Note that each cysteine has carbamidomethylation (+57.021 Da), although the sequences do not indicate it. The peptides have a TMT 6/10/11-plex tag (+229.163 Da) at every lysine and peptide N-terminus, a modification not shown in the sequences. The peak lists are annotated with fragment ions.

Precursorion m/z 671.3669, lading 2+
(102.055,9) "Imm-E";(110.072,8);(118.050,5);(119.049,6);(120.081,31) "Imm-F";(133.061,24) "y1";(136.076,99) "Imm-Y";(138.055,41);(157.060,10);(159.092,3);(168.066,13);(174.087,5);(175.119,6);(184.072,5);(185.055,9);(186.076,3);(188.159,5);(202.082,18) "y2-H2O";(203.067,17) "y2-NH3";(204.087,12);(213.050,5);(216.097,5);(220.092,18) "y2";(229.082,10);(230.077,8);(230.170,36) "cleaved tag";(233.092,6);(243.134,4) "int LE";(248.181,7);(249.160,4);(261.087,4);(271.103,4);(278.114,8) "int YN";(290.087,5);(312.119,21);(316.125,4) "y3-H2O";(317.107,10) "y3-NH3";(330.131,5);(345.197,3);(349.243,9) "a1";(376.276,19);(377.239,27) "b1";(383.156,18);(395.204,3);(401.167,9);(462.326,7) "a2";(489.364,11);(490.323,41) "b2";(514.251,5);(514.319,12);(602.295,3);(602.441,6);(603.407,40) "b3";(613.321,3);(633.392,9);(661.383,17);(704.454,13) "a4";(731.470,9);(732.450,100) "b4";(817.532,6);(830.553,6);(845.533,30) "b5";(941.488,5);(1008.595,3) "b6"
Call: FLLEIYNSN
Reliability: 99%
Other contenders: none close
Mods: only the fixed ones
Elemental formula: C60[13C]4H97N12[15N]O18
Intensity explained: 60%
Backbone bonds with an ion: 8 of 8
Protein match: Fibrinogen gamma chain (FGG, A0A8P0TNR1)
Residues: 135-143
Protein's organism: Canis lupus
Residues whose order the peaks leave open: none

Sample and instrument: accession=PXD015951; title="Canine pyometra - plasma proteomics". The sample derives from Canis lupus familiaris. Plasma proteome profiles of dogs with pyometra, a uterine inflammatory disease from secondary bacterial infection, were compared with clinically healthy dogs. Six healthy and six affected bitches were analysed with TMT sixplex labelling, with a pooled internal standard in each set. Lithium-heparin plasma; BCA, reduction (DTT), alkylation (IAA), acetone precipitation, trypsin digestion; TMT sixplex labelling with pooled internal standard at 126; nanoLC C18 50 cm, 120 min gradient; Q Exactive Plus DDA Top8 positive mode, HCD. Sample conditions: material: blood plasma. Enzymatic digestion was performed using trypsin. For these measurements the instrument was Q Exactive Plus.